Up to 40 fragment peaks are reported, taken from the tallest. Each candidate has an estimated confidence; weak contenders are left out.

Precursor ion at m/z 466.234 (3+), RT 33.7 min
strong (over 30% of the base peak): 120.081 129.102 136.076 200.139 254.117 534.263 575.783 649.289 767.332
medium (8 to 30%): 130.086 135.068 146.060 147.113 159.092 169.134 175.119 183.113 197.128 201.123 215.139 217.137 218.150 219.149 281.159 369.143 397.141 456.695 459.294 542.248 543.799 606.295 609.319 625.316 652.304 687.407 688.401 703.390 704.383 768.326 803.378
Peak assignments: 147.113 (y1), 575.783 (y10^2), 625.316 (y11^2), 129.102 (y1-H2O), 130.086 (y1-NH3), 219.149 (a2), 120.081 (imm(F))
First choice: FVLRDMATDNSK
Conf.: high, 90%
Could also be: none found
Modified residues: none; Calculated mass: 1395.6816 Da; Explained intensity: 26%; Cleavages seen: 3 of 11; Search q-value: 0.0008; Species: Mus musculus; Residues the ladder does not order: L3-S11

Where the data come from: The study covers Homo sapiens and Mus musculus. Cleavage enzyme: trypsin. Which fragmentation method? HCD.